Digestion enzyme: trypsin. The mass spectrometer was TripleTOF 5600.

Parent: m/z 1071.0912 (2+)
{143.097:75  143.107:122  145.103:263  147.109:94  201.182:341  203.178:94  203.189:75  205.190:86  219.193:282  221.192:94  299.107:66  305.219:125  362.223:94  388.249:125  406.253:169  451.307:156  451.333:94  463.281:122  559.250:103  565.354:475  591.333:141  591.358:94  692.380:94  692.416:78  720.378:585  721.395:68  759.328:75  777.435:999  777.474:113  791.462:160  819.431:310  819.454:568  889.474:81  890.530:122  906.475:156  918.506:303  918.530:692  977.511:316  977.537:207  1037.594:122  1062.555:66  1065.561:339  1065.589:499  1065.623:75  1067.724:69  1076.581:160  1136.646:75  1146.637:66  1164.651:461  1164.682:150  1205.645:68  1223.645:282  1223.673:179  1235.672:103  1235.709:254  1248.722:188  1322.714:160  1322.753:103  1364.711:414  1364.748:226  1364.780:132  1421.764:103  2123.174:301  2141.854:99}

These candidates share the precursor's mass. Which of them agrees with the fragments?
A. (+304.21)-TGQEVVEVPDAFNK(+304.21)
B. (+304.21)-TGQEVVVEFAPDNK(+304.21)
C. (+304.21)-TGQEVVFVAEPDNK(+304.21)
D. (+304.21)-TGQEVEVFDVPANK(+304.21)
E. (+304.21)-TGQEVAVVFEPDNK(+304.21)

C
b and y ions with a match: 10 for A, 12 for B, 17 for C, 7 for D and 11 for E.

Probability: 99%
Peak identities: b1+ at 406.253; y1+ at 451.307; b2+ at 463.281; y2+ at 565.354; b3+ at 591.333; a4+ at 692.380; b4+ at 720.378; y4+ at 777.435; b5+ at 819.454; y5-NH3+ at 889.474; y5+ at 906.475; b6+ at 918.530; y6+ at 977.511; precursor-NH3++ at 1062.555; b7+ at 1065.589; y7+ at 1076.581; b8-H2O+ at 1146.637; b8+ at 1164.651; y8-H2O+ at 1205.645; y8+ at 1223.645; b9+ at 1235.709; y9+ at 1322.714; b10+ at 1364.748; y10+ at 1421.764